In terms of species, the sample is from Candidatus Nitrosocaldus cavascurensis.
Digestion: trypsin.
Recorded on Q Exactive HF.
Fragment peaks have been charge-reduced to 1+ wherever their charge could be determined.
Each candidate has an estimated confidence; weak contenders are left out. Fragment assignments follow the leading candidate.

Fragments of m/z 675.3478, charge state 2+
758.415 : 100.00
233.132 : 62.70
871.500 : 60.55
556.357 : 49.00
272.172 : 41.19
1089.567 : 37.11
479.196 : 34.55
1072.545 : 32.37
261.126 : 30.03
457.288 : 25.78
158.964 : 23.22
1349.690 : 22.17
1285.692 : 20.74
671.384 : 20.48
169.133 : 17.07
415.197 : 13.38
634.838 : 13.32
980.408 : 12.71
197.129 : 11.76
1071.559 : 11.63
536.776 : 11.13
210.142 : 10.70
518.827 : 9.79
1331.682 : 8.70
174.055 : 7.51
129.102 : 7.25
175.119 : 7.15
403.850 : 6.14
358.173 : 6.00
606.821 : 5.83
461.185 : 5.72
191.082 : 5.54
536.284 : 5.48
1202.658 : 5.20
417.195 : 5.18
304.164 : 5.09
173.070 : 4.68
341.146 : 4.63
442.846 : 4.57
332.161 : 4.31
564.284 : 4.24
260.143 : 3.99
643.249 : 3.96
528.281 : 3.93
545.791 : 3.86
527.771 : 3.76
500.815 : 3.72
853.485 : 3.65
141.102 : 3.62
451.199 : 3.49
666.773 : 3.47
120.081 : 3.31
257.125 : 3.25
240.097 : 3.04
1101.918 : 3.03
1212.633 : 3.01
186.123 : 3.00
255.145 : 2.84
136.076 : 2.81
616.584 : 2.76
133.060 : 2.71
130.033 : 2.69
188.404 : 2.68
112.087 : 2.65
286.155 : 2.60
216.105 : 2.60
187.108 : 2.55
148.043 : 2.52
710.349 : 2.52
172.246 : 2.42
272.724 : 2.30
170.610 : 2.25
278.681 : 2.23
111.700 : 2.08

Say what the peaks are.
y7+ at 758.415, a2+ at 233.132, y8+ at 871.500, y5+ at 556.357, y2+ at 272.172, y9+ at 1089.567, b3+ at 479.196, y9-NH3+ at 1072.545, b2+ at 261.126, y4+ at 457.288, precursor+ at 1349.690, y6+ at 671.384, b3-CH4SO+ at 415.197, b2-CH4SO+ at 197.129, y9-H2O+ at 1071.559, y9-NH3++ at 536.776, y1+ at 175.119, b3-H2O+ at 461.185, y9-H2O++ at 536.284, y10+ at 1202.658, int(LW[+31.9898]-CO) at 304.164, int(LW[+31.9898]) at 332.161, b4-CH4SO+ at 528.281, y8-H2O+ at 853.485, a3+ at 451.199, int(GK) at 186.123, y2-NH3+ at 255.145, imm(R-NH3) at 112.087, y5++ at 278.681

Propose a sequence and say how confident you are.
M[+15.9949]LW[+31.9898]ISDVGKPR
Est. probability: 90%
Could also be: none in contention

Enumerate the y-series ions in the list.
y1, y2, y4, y5, y6, y7, y8, y9 and y10.

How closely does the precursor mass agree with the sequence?
The mass error is +0.1 ppm, as the calculated m/z is 675.3477.

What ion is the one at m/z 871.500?
The identity of the m/z 871.500 peak is y8+: the last 8 residues (ISDVGKPR), charge 1+.

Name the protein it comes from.
Putative Copper resistance D domain protein (NCAV_1576, A0A2K5ASY5), residues 603 to 613.